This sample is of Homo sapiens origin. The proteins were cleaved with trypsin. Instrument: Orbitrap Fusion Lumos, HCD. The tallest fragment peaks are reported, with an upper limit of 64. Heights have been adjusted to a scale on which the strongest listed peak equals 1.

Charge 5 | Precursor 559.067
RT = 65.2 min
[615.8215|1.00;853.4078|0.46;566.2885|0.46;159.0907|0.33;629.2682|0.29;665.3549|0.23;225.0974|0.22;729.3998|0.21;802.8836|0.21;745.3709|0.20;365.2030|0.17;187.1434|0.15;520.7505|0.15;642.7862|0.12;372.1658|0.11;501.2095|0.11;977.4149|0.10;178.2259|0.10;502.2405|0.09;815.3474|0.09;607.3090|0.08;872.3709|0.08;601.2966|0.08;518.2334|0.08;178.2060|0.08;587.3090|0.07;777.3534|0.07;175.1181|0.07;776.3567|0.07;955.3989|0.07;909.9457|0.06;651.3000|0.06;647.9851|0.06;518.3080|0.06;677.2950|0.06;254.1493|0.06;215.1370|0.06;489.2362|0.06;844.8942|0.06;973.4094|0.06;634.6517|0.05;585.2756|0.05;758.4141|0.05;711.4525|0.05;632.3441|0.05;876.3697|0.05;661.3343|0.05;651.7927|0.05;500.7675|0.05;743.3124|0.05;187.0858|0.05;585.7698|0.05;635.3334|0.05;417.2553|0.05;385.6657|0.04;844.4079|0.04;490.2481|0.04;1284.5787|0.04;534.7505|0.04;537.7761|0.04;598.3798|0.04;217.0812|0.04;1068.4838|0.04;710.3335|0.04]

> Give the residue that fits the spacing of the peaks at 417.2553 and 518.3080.
A gap of 101.0527 fits threonine (T), residue mass 101.0477.

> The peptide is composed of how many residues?
22 residues in total.

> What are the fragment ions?
ion	m/z
y(1)	175.1181
y(2)	417.2553
y(3)	518.3080
y(4)	632.3441
y(5)	729.3998
y(5)(2+)	365.2030
y(7)(2+)	500.7675
y(8)(2+)	566.2885
y(9)(2+)	615.8215
y(10)(2+)	665.3549
y(11)(2+)	745.3709
y(12)(2+)	802.8836
y(13)(2+)	853.4078
y(14)(2+)	909.9457
b(2)	225.0974
b(3)	372.1658
b(4)	501.2095
b(5)	629.2682
b(6)	815.3474
b(7)	872.3709
b(8)	973.4094
b(11)(2+)	651.7927
y(9)-NH3(2+)	607.3090
y(13)-H2O(2+)	844.4079
y(13)-NH3(2+)	844.8942
b(8)-H2O	955.3989
b(9)-H2O	1068.4838
b(9)-H2O(2+)	534.7505
b(10)-H2O(2+)	585.2756
b(10)-NH3(2+)	585.7698
b(11)-H2O	1284.5787
b(11)-H2O(2+)	642.7862
int. TL-CO	187.1434
int. TL	215.1370
int. TD	217.0812
int. VMRD	502.2405
imm(W)	159.0907

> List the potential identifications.
SHFEQWGTLTDC[Carbamidomethyl]VVMRDPNTK[GG]R (0.99)

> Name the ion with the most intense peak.
At m/z 615.8215 the ion is y(9)(2+), which denotes the last 9 residues (VMRDPNTKR), charge 2+.

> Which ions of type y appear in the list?
y1, y2, y3, y4, y5, y7, y8, y9, y10, y11, y12, y13 and y14.

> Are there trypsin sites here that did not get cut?
The chain stayed uncut after R16, which makes 1.